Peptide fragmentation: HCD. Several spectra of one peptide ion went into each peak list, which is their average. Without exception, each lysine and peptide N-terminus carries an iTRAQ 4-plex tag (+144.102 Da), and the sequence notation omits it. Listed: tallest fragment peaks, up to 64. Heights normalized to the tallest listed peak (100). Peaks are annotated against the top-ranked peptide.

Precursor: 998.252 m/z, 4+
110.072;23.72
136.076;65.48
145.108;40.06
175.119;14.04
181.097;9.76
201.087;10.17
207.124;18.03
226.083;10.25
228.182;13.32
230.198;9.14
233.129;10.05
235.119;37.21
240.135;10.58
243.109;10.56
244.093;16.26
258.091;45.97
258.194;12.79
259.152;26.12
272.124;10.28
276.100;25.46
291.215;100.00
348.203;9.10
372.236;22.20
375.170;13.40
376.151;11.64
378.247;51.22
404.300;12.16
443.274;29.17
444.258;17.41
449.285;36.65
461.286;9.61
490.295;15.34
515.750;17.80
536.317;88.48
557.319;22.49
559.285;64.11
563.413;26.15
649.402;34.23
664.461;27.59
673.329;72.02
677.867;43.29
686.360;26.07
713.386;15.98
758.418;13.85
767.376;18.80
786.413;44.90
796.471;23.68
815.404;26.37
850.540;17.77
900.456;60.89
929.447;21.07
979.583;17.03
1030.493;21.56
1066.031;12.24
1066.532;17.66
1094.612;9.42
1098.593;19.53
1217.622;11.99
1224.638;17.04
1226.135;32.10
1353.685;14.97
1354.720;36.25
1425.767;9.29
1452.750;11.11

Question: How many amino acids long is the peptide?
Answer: Length: 31 residues.

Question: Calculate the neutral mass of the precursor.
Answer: In daltons, 3988.979, from (m/z − 1.00728) × 4.

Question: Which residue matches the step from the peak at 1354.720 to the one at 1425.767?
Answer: The distance between the peaks is 71.047, which fits the residue mass of alanine (A), 71.037.

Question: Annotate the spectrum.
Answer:
H immonium	110.072
Y immonium	136.076
cleaved tag	145.108
b1	259.152
int AAE	272.124
y1	291.215
int PHL	348.203
b2	372.236
int PYD	376.151
b3	443.274
int PHLI	461.286
y5++	490.295
b4	557.319
y2	563.413
y3	664.461
y8++	677.867
b5	686.360
y9++	713.386
b13++	767.376
b6	815.404
y4	850.540
b7	929.447
y5	979.583
b8	1030.493
b18++	1066.031
b18++ M+1	1066.532
y6	1094.612
y8	1354.720
y9	1425.767

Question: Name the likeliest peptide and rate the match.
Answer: NLANEENTPTAPHLIENQYAAEAPYDEWTKK - 99%